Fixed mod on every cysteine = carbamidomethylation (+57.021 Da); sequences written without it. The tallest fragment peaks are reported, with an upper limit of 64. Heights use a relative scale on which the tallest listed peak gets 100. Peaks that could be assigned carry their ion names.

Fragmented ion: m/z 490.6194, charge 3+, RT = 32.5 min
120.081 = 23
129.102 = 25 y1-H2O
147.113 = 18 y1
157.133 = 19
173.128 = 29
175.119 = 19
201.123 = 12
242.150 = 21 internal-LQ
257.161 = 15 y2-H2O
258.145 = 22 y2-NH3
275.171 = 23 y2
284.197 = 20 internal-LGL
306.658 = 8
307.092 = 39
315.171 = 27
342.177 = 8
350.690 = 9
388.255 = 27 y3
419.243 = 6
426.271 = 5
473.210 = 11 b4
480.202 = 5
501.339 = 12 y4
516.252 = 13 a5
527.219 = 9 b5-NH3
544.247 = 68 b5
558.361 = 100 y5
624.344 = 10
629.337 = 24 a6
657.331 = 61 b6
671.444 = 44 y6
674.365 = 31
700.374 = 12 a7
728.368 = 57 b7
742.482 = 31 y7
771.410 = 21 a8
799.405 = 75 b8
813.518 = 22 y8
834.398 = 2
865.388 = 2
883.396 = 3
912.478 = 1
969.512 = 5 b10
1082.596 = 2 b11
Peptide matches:
#1 NSRDAIAALGLLQK - 99%
Mods: none
Chemical formula: C63H112N20O20
Theoretical neutral mass: 1468.8362 Da
Matched intensity: 74%
Backbone bonds with an ion: 10 of 13
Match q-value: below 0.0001
Protein: CCR4-NOT transcription complex subunit 1 (CNOT1, A5YKK6)
Observed mass: 1468.836 Da
Order taken from the database: N1-D4

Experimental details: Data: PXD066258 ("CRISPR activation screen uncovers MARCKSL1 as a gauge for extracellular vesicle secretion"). Organism of origin: Homo sapiens. The study asks how cells balance plasma membrane budding and late endosome fusion in extracellular vesicle release, following up a CRISPRa screen that identified MARCKSL1 as a regulator of CD63 surface display. These runs are gel bands from TurboID proximity biotinylation pull-downs used to find MARCKSL1 interaction partners in human cells. Proteolysis was carried out with trypsin. The technique used to fragment the peptides was HCD.